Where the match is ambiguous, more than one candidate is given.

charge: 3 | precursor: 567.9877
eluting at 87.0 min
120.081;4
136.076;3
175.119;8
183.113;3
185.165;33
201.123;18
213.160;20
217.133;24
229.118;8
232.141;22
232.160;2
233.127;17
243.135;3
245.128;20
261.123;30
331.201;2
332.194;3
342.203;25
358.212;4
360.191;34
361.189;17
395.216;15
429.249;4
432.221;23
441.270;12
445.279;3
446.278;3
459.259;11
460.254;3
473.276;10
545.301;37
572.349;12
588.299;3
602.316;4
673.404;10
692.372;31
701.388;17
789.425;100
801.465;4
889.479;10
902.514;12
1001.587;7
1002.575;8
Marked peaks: 789.43 y7 | 545.30 y5 | 360.19 int VPY | 185.17 a2 | 692.37 y6 | 261.12 int PY | 342.20 b3 | 217.13 int PF-CO | 432.22 y4 | 232.14 y2 | 213.16 b2 | 245.13 int PF | 201.12 int EV-CO | 701.39 b6 | 361.19 int VPY iso1 | 233.13 int PY-CO | 395.22 y7^2 | 441.27 b4 | 902.51 y8 | 459.26 int VPYV | 473.28 int PYVL | 1002.58 y9 iso1 | 229.12 int EV | 175.12 y1 | 1001.59 y9 | 120.08 Imm-F | 358.21 int LPF | 429.25 int PFLA | 332.19 int FLA | 243.14 int IE | 460.25 int VPYV iso1 | 136.08 Imm-Y
Leading candidate: VIEVPYVLPFLAEGR - 99%
PTMs: none; Elemental formula: C82H128N18O21; Error: -5.2 ppm; Share of listed intensity explained: 91%; Cleavages seen: 11 of 14; Neutral mass: 1700.941 Da

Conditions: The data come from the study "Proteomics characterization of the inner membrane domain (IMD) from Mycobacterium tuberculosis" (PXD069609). Sample source (organism): Mycobacterium tuberculosis TBR27. Membrane domains of Mycobacterium tuberculosis were separated by sucrose density gradient into the inner membrane domain (IMD) and the conventional plasma membrane-cell wall fraction (PM-CW). Proteomes were compared in biological triplicates. A separate IP experiment used PyrD-HA to purify IMD vesicles, with wild-type as negative control. Sample conditions: material: inner membrane domain fraction; medium: Middlebrook 7H9 with OADC. Proteolysis: trypsin. MS/MS acquired on Q Exactive.